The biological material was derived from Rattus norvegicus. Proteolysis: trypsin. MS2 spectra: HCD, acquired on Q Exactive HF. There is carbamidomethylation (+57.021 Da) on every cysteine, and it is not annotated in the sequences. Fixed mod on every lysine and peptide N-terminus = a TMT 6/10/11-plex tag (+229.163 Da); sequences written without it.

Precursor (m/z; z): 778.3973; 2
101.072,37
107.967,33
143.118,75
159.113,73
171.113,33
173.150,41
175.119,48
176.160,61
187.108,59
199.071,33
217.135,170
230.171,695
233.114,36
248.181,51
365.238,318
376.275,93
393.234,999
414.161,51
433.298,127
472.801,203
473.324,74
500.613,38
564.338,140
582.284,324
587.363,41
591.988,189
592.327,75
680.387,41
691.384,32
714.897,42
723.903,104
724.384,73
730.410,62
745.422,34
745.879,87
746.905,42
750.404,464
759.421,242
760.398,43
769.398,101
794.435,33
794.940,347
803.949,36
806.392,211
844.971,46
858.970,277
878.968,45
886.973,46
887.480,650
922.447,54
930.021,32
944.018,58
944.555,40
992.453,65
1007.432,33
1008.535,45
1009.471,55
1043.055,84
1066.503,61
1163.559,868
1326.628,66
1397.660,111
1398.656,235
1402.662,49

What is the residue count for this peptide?
11 residues long.

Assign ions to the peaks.
ion	m/z
y1	376.28
y2	433.30
y3	564.34
y5	750.40
y7	922.45
y9	1066.50
y10	1163.56
y10^2	582.28
b1	393.23
b6	806.39
b8	992.45
a1	365.24
prec-18^2	769.40
int. PGSGD	414.16
intact tag	230.17

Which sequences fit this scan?
YPGSGDGEMGK
Reliability: firm

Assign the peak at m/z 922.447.
Ion y7 is the peak at m/z 922.447: the last 7 residues (GDGEMGK), charge 1+.

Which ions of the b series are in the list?
b1, b6 and b8.

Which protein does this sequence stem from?
GDP-mannose 4,6 dehydratase (Gmds, F7FFK9), residues 11 to 21.

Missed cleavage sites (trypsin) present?
Missed sites: 0.